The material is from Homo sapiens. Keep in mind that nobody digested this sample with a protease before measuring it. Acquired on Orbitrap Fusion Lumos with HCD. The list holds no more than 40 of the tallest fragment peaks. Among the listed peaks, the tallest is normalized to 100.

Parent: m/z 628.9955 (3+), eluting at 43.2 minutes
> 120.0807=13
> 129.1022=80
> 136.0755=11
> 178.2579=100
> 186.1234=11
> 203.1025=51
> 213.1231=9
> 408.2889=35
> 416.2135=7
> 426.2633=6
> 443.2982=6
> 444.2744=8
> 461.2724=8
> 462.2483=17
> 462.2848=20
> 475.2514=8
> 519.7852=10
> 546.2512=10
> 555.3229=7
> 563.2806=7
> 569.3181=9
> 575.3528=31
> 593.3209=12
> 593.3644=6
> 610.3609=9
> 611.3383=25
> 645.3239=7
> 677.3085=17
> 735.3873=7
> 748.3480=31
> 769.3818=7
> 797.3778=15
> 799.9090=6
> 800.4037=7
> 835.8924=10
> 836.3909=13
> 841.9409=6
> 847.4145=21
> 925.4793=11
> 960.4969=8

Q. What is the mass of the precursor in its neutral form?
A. The m/z less the proton mass (1.00728), all multiplied by 3, is 1883.965 Da.

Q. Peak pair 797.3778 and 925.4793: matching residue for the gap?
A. Observed difference: 128.1015. Matching residue: lysine (K). Residue mass: 128.0950.

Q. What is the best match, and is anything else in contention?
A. GTKEFSFKIVASDSGKPS - very high

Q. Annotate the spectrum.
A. immonium F = 120.08 | y2 = 203.10 | b4 = 416.21 | y5 = 475.25 | b9++ = 519.79 | b5-NH3 = 546.25 | b5 = 563.28 | b10++ = 569.32 | y7 = 677.31 | y14++ = 735.39 | y8 = 748.35 | b15-NH3++ = 769.38 | b7 = 797.38 | y15++ = 799.91 | y15++ M+1 = 800.40 | b16++ = 841.94 | y9 = 847.41 | b8 = 925.48 | y10 = 960.50

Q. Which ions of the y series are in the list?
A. y2, y5, y7, y8, y9, y10, y14 and y15.

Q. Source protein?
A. Protocadherin-9 (PCDH9, Q9HC56), residues 431 to 448.

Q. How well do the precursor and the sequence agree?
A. The mass error is +0.9 ppm, as the calculated m/z is 628.9949.

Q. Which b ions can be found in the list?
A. b4, b5, b7, b8, b9, b10 and b16.